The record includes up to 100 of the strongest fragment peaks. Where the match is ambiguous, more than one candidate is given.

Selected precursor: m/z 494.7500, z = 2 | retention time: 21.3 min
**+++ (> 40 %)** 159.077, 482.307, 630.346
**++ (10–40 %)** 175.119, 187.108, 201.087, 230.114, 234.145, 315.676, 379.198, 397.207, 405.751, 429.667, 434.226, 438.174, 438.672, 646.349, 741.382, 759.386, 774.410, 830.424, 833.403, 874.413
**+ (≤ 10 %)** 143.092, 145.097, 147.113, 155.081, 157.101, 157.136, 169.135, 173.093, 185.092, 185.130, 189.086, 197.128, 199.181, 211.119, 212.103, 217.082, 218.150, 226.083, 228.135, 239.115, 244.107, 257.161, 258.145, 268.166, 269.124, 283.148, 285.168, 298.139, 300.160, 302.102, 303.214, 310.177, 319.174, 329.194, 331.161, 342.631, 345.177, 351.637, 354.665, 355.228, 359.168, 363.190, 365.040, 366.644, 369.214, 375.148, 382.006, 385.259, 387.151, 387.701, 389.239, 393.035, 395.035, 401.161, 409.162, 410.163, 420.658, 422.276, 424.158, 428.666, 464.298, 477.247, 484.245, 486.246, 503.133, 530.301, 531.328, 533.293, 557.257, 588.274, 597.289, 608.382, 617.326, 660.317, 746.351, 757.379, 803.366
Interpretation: SAAEPVAESK 0.99
Elemental formula: C41H69N11O17
Monoisotopic mass: 987.4873 Da
Bond coverage: 8 of 9
Observed mass: 987.485 Da
Marked peaks: y(1) at 147.113 | y(2) at 234.145 | y(3) at 363.190 | y(4) at 434.226 | y(5) at 533.293 | y(6) at 630.346 | y(6)^2+ at 315.676 | y(7) at 759.386 | y(8) at 830.424 | b(2) at 159.077 | b(3) at 230.114 | y(3)-H2O at 345.177 | y(5)-H2O^2+ at 258.145 | y(7)-H2O at 741.382 | b(3)-H2O at 212.103 | p-NH3^2+ at 486.246 | internal PVA at 268.166 | internal AEP at 298.139 | internal AEPV at 397.207

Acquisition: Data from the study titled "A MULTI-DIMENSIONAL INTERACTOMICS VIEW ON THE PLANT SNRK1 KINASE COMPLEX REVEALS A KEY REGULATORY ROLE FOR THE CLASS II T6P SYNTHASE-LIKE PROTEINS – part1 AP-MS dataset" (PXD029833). The origin of the sample is Arabidopsis thaliana. The protease used was trypsin.